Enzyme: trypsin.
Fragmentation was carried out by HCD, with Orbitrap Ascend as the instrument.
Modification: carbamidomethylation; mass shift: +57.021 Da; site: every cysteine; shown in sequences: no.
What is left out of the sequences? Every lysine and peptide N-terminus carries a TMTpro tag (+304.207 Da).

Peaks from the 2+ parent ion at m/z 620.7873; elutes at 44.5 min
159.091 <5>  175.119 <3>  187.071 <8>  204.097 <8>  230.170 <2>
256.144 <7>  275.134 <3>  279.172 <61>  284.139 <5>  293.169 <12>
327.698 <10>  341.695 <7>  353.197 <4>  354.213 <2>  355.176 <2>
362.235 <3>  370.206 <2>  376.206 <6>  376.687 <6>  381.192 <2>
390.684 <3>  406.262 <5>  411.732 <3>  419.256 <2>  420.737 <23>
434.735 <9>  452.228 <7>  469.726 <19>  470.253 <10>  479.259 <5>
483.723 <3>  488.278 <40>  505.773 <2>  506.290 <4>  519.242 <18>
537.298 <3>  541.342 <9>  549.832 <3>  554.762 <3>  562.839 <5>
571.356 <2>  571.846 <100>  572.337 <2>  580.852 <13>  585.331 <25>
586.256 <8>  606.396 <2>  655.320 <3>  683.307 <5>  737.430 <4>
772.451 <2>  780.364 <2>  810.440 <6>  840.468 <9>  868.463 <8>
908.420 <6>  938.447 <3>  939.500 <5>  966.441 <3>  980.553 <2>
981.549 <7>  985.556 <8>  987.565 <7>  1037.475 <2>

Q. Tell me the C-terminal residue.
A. Asparagine, i.e. N.

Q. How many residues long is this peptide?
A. 9 residues.

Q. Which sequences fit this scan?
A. GGS(ph)PPWAAN, 99%

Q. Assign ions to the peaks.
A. {"immonium W": 159.091, "y2-NH3": 187.071, "y2": 204.097, "y3": 275.134, "internal-PWA": 355.176, "b1": 362.235, "internal-PPW": 381.192, "b2": 419.256, "internal-PPWA": 452.228, "b3-H3PO4": 488.278, "b4-H3PO4": 585.331, "b3": 586.256, "y6": 655.320, "b4": 683.307, "b5": 780.364, "b6-H3PO4": 868.463, "a6": 938.447, "b7-H3PO4": 939.500, "b6": 966.441, "b7": 1037.475}